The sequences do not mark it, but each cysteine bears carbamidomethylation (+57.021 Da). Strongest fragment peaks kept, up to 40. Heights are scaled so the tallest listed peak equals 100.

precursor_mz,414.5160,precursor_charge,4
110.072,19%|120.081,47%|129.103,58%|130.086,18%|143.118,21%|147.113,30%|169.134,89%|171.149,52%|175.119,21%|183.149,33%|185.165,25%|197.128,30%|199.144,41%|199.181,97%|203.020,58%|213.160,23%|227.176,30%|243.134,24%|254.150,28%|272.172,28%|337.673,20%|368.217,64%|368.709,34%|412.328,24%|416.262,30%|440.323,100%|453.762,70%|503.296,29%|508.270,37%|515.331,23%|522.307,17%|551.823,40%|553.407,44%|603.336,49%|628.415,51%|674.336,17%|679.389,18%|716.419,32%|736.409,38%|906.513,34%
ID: KVIVIPVGIGPHANLK (highly likely)
Modifications: none
Chemical formula: C78H135N21O18
Calculated mass: 1654.0294 Da
Explained intensity: 42%
Taxon: Homo sapiens
Observed mass: 1654.035 Da
Order not fixed by the main ion series: K1-V4, G8-I9, P11-L15
Identified fragments:
  440.323 b4
  453.762 y9++
  368.217 y11+++
  129.103 y1-H2O
  553.407 b5
  551.823 y11++
  736.409 y7
  906.513 y9
  368.709 y7++
  147.113 y1
  503.296 y10++
  254.150 internal-PVG
  412.328 a4
  110.072 imm H
  130.086 y1-NH3
  679.389 y6

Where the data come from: Sample from Homo sapiens. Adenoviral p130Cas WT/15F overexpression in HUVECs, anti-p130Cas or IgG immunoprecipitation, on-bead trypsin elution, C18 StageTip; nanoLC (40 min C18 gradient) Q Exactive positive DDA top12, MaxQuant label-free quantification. Recorded for this sample: strain: HUVEC; material: endothelial cell lysate immunoprecipitate; treatment: untreated; time: 0 min; method: nanoLC-MS/MS Q Exactive, label-free DDA. Digestion: trypsin. MS2 fragmentation method: HCD.